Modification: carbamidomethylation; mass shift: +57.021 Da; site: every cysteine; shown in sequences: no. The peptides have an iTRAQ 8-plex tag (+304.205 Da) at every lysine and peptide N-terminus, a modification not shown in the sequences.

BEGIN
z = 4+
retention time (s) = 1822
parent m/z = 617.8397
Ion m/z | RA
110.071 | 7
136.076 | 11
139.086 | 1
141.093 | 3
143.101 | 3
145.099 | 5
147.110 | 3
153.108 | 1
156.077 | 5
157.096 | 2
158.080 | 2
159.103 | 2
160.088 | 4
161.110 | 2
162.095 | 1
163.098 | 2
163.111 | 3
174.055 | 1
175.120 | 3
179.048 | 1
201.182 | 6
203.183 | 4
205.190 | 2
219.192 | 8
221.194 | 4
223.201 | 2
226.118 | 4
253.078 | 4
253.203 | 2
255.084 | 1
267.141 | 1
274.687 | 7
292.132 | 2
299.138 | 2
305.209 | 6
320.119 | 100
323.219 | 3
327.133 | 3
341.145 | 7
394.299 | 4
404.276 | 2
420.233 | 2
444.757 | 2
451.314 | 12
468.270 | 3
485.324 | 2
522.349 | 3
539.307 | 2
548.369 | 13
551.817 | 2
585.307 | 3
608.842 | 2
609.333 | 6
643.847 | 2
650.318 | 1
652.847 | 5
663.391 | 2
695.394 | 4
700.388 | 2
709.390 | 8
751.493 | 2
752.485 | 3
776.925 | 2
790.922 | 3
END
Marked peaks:
- 136.076: immonium Y
- 274.687: y2(2+)
- 305.209: cleaved tag
- 341.145: internal PQD
- 444.757: y5(2+)
- 451.314: y1
- 468.270: b1
- 548.369: y2
- 551.817: b4(2+)
- 609.333: b5(2+)
- 643.847: b6-H2O(2+)
- 652.847: b6(2+)
- 663.391: y3
- 700.388: b7-H2O(2+)
- 709.390: b7(2+)
- 790.922: b8(2+)
Best candidate: YSKDDSLYPQDPK
Certainty: near certain, 99%
Lower-ranked matches: none
PTMs: only the fixed ones; Formula: C90[13C]21H174N25[15N]3O34; Theoretical neutral mass: 2467.3363 Da; Precursor mass error: -2.7 ppm; Matched intensity: 28%; Precursor neutral mass: 2467.330 Da

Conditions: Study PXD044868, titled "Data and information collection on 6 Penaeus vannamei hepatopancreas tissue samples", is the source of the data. The sample was prepared from Penaeus vannamei. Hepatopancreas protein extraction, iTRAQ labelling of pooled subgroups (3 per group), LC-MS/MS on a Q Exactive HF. Sample conditions: material: hepatopancreas; treatment: white spot syndrome virus infection; time: 12 h post infection. Digestion was done with trypsin. MS instrument: Q Exactive HF.